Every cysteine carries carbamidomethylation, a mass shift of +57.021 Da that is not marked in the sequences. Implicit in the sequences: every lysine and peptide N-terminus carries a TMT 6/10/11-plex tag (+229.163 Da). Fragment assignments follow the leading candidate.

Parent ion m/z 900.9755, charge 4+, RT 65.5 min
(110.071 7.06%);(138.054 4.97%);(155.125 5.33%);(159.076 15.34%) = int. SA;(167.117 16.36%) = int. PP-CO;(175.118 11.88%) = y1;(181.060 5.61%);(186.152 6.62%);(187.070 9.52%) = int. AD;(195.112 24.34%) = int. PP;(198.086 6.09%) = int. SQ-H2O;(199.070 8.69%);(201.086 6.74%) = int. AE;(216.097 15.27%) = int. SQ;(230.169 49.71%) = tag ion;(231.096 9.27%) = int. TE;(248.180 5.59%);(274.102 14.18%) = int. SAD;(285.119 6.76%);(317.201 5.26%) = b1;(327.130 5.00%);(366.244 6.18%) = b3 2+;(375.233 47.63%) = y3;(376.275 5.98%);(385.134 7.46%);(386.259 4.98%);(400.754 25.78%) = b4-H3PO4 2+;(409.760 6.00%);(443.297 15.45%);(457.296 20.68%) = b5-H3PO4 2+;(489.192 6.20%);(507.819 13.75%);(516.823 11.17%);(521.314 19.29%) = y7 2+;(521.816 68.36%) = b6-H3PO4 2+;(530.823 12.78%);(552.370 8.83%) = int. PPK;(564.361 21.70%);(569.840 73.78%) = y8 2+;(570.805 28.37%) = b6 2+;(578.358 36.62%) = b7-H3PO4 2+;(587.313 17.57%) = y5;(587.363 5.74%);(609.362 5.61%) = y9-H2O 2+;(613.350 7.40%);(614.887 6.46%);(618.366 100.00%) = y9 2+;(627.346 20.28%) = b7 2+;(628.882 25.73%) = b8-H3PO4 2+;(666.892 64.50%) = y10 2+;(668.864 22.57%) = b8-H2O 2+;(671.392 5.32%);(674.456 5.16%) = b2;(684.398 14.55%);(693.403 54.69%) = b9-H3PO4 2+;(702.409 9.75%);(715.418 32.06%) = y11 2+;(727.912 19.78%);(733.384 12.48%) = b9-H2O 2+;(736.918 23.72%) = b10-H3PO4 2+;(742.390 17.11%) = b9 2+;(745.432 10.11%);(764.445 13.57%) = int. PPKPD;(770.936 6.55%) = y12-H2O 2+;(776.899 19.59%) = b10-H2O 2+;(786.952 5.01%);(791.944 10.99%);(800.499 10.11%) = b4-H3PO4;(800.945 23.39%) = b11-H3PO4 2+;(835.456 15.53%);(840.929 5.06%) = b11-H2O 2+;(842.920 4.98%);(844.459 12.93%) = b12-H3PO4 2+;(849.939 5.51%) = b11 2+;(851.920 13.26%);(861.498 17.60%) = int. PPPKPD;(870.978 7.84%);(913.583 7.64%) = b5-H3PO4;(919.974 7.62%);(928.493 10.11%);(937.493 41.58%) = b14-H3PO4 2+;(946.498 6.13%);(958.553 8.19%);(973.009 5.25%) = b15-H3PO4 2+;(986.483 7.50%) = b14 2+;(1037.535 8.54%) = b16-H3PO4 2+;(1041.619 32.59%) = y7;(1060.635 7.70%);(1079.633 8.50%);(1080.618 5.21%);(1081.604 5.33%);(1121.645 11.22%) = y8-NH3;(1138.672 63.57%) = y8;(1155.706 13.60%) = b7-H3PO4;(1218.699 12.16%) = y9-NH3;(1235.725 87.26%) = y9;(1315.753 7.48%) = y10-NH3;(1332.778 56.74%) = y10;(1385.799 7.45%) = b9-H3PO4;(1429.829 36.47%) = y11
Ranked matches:
- SKGS(+79.97)LEITESQSADAEPPPPPKPDLSR: strong
PTMs: phosphorylation on S4
Elemental formula: C145[13C]12H258N36[15N]3O54P
Monoisotopic mass: 3599.8693 Da
Source protein: Palmitoyltransferase ZDHHC5 (ZDHHC5, Q9C0B5)
Position in protein: 296-322
Species: Homo sapiens
Residues the ladder does not order: S4-E6, T8-E9, S10-Q11, S12-D14, A15-E16, P21-K22, P23-D24, L25-S26

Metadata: Derived from Homo sapiens. Proteolysis was carried out with trypsin. The instrument was Q Exactive.